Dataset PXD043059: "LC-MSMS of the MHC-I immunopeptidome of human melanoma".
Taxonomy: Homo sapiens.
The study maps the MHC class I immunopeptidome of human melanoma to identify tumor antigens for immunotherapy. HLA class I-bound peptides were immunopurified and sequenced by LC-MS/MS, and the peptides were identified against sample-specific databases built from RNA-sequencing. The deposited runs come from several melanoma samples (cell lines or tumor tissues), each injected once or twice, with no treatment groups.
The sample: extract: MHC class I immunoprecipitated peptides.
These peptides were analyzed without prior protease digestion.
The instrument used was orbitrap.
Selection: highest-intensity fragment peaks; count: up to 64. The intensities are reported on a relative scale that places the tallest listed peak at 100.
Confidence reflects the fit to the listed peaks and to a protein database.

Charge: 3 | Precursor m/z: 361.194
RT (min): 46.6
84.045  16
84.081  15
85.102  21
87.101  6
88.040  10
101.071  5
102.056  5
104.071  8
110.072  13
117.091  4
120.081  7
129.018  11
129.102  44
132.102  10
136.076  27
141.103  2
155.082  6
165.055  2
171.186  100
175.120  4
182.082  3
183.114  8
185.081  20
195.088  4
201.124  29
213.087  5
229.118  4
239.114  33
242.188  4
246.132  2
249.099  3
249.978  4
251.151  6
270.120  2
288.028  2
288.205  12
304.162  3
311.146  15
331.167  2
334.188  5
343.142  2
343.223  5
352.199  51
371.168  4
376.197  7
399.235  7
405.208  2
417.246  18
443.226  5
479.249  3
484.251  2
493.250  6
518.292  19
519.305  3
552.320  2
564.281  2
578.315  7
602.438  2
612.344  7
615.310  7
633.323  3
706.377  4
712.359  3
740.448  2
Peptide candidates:
* THLPDTERL [very high]
Share of listed intensity explained: 33% | Backbone bonds with an ion: 7 of 8 | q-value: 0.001 | Precursor neutral mass: 1080.560 Da | Order not shown by the fragments: T1-H2
Assignments: b3 (352.199); b2 (239.114); y4 (518.292); y3 (417.246); imm(E-H2O) (84.045); imm(H) (110.072); y2 (288.205); imm(D) (88.040); y1 (132.102); y5-H2O (615.310); y3-H2O (399.235); imm(E) (102.056); b3-H2O (334.188); y6-H2O (712.359); y5 (633.323); b5 (564.281)